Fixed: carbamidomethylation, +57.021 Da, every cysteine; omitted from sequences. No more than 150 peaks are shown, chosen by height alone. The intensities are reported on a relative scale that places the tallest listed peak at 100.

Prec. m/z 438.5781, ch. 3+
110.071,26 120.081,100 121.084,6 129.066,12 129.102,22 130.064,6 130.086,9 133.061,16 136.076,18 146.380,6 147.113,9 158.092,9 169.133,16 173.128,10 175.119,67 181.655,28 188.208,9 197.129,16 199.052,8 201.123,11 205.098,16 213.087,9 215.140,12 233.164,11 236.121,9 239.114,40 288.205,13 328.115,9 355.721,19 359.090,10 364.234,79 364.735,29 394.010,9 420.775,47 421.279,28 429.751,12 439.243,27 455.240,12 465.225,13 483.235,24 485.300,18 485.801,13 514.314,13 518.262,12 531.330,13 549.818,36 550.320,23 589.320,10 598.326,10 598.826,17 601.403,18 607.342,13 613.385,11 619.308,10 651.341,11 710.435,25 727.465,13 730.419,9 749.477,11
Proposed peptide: TNEELPVSLRR [0.99]
PTMs: none
Molecular formula: C55H96N18O19
Monoisotopic mass: 1312.7099 Da
Mass error: +1.9 ppm
Matched intensity: 41%
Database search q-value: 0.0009
Protein's organism: Mycobacterium tuberculosis
Precursor neutral mass: 1312.712 Da
Residues whose order the peaks leave open: T1-N2, P6-V7, S8-R10
Annotated peaks: 175.119 (y_1); 531.330 (y_4); 727.465 (y_6); 364.234 (y_6 2+); 420.775 (y_7 2+); 485.300 (y_8 2+); 549.818 (y_9 2+); 158.092 (y_1-NH3); 514.314 (y_4-NH3); 613.385 (y_5-NH3); 710.435 (y_6-NH3); 355.721 (y_6-NH3 2+); 598.326 (y_10-NH3 2+); 328.115 (b_3-NH3); 364.735 (y_6 2+ iso1); 421.279 (y_7 2+ iso1); 485.801 (y_8 2+ iso1); 550.320 (y_9 2+ iso1)

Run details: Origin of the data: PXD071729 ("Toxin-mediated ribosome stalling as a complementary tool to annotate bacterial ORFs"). Species: Mycobacterium tuberculosis H37Rv. Peptides were generated by digestion with trypsin. Instrument for these spectra: Orbitrap Eclipse.